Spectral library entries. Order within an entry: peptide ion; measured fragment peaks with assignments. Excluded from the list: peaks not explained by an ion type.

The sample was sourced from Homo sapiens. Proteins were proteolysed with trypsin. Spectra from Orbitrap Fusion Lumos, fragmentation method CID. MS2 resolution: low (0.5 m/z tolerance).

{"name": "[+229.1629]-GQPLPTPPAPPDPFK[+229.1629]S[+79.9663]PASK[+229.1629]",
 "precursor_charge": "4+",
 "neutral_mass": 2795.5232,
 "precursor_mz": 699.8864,
 "mz_array": [415.29, 570.42, 625.34, 658.81, 718.81, 724.83, 806.01, 823.38, 824.57, 855.09, 939.12, 987.70, 1070.63, 1088.46],
 "intensity_array": [3, 35, 20, 100, 9, 30, 6, 25, 8, 19, 21, 9, 3, 3],
 "label": ["b2+", "y11+++", "b4+", "y14+++", "y16-H2O+++", "y16+++", "y11-H3PO4++", "b6+", "b6+ M+1", "y11++", "y13++", "y14++", "b9-H2O+", "b9+"]}
Conf.: high